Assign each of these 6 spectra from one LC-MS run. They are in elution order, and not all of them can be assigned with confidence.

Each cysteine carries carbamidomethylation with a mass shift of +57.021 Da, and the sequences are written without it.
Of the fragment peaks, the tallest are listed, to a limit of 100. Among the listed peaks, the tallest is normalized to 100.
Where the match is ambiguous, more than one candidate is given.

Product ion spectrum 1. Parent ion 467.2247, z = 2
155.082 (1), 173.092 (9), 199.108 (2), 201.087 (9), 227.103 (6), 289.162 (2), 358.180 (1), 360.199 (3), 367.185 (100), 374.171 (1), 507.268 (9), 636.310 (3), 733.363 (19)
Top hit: AEPEFAGGR
Reliability: 99%
Other contenders: none
Formula: C40H60N12O14
Matched intensity: 99%
Fragment assignments:
173.092 → a2+
199.108 → EP-CO internal
201.087 → b2+
227.103 → EP internal
289.162 → y3+
358.180 → y7-H2O++
360.199 → y4+
367.185 → y7++
374.171 → PEF internal
507.268 → y5+
636.310 → y6+
733.363 → y7+

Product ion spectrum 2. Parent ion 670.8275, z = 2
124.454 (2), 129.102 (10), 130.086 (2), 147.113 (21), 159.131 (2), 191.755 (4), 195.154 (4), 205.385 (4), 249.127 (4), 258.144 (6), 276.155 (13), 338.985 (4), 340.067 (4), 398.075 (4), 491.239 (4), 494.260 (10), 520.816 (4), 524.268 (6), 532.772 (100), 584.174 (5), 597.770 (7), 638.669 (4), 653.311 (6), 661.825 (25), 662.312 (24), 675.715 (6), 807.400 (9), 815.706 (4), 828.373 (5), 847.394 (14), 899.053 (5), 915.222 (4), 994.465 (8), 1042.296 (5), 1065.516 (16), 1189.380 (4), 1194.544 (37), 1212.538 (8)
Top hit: FETRPSEFAEK
Reliability: 99%
Other contenders: none
Formula: C60H89N15O20
Matched intensity: 70%
Fragment assignments:
129.102 → y1-H2O+
130.086 → y1-NH3+
147.113 → y1+
249.127 → a2+
258.144 → y2-H2O+
276.155 → y2+
494.260 → y4+
532.772 → y9++
597.770 → b10++
661.825 → precursor-H2O++
662.312 → precursor-NH3++
847.394 → b7+
994.465 → b8+
1194.544 → b10+

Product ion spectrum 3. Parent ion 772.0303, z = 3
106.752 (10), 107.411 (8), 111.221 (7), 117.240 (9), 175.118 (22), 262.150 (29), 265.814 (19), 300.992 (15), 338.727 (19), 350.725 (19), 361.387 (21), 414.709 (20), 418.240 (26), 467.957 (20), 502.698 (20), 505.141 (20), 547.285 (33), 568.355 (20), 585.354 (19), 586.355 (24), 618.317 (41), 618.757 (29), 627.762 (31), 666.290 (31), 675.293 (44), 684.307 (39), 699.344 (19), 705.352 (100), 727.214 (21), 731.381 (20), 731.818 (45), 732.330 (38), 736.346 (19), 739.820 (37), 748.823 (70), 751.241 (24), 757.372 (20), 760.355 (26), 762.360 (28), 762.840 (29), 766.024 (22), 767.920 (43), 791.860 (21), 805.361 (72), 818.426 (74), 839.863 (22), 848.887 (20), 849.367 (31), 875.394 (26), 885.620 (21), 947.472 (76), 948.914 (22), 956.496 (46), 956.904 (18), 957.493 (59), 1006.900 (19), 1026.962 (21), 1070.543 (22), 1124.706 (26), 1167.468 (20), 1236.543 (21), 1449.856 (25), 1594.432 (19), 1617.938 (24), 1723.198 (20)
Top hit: EPRPEAGEEDGSLELSAEGVSR
Reliability: 90%
Other contenders: none
Formula: C94H152N28O40
Matched intensity: 48%
Fragment assignments:
175.118 → y1+
262.150 → y2+
418.240 → y4+
547.285 → y5+
618.317 → y6+
618.757 → b12-H2O++
627.762 → b12++
675.293 → b13-H2O++
684.307 → b13++
705.352 → y7+
739.820 → b14-H2O++
748.823 → b14++
766.024 → precursor-H2O+++
805.361 → b15++
818.426 → y8+
839.863 → b16-H2O++
848.887 → b16++
849.367 → b8-NH3+
875.394 → b17-H2O++
947.472 → y9+
948.914 → b18++
1026.962 → b20++
1167.468 → b11+

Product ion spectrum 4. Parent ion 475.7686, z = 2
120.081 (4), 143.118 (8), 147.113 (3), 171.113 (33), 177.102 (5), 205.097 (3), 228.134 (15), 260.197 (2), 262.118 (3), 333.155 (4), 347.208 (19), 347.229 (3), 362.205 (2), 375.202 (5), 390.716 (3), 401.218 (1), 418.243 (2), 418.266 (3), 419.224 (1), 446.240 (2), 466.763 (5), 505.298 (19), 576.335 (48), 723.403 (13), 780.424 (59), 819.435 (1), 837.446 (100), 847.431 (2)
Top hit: LGGFASASLK
Reliability: 99%
Other contenders: none
Formula: C43H71N11O13
Matched intensity: 99%
Fragment assignments:
120.081 → Imm-F
143.118 → a2+
147.113 → y1+
171.113 → b2+
177.102 → GF-CO internal
205.097 → GF internal
228.134 → b3+
260.197 → y2+
262.118 → GGF internal
333.155 → GGFA internal
347.208 → a4+
347.229 → y3+
362.205 → y7++
375.202 → b4+
390.716 → y8++
418.243 → a5+
418.266 → y4+
419.224 → y9++
446.240 → b5+
466.763 → precursor-H2O++
505.298 → y5+
576.335 → y6+
723.403 → y7+
780.424 → y8+
819.435 → y9-H2O+
837.446 → y9+

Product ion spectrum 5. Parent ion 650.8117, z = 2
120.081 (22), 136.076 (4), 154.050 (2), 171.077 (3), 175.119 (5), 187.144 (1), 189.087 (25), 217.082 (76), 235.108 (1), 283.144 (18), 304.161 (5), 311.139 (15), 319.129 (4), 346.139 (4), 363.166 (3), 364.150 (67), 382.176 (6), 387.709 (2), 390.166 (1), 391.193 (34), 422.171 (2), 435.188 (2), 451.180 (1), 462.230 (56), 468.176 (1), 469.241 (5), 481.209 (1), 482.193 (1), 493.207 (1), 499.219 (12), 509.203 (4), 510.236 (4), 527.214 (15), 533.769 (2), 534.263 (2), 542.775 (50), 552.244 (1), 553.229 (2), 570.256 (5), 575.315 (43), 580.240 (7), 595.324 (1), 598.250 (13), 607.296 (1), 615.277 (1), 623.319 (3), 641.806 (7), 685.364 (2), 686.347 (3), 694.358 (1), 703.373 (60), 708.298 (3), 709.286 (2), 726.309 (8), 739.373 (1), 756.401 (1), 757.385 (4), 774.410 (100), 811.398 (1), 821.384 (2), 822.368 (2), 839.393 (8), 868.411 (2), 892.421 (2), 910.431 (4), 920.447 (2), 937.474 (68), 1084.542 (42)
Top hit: SEFYAQIASER
Reliability: 99%
Other contenders: none
Formula: C57H85N15O20
Matched intensity: 96%
Fragment assignments:
120.081 → Imm-F
136.076 → Imm-Y
175.119 → y1+
189.087 → a2+
217.082 → b2+
235.108 → YA internal
283.144 → FY-CO internal
304.161 → y2+
311.139 → FY internal
346.139 → b3-H2O+
363.166 → YAQ internal
364.150 → b3+
382.176 → FYA internal
387.709 → y7++
391.193 → y3+
462.230 → y4+
469.241 → y8++
499.219 → a4+
509.203 → b4-H2O+
510.236 → FYAQ internal
527.214 → b4+
533.769 → y9-H2O++
534.263 → y9-NH3++
542.775 → y9++
570.256 → a5+
575.315 → y5+
580.240 → b5-H2O+
598.250 → b5+
607.296 → y10++
641.806 → precursor-H2O++
685.364 → y6-H2O+
686.347 → y6-NH3+
703.373 → y6+
708.298 → b6-H2O+
709.286 → b6-NH3+
726.309 → b6+
756.401 → y7-H2O+
757.385 → y7-NH3+
774.410 → y7+
811.398 → a7+
821.384 → b7-H2O+
822.368 → b7-NH3+
839.393 → b7+
892.421 → b8-H2O+
910.431 → b8+
920.447 → y8-NH3+
937.474 → y8+
1084.542 → y9+

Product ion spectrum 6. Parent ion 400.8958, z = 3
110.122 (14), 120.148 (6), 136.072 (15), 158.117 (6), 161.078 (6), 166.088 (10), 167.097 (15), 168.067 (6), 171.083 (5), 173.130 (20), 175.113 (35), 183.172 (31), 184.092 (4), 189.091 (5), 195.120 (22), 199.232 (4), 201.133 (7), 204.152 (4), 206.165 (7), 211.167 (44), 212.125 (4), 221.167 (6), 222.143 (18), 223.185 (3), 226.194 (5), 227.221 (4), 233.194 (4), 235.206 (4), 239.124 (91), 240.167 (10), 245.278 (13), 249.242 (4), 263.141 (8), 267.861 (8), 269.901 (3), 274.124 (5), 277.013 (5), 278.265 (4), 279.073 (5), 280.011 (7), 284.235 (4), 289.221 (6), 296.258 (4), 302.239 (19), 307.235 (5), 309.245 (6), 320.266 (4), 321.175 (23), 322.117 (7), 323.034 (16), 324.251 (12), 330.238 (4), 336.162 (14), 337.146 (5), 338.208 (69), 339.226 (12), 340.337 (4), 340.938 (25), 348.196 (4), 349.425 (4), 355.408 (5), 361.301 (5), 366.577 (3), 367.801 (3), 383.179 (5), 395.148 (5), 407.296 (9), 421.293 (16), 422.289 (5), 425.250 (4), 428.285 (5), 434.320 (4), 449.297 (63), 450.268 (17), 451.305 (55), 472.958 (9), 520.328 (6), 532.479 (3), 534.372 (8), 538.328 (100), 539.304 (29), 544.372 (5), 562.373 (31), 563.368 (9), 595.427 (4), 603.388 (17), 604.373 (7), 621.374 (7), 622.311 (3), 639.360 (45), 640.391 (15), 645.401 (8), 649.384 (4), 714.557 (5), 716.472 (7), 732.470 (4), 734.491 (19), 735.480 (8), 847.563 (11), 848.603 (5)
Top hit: THPLLTSLYR
Reliability: 60%
Other contenders: none
Fragment assignments:
336.162 → b3+
622.311 → y5-NH3+

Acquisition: Sample conditions: run type: standard. The peptide ions were fragmented by HCD. The peptides are synthetic standards.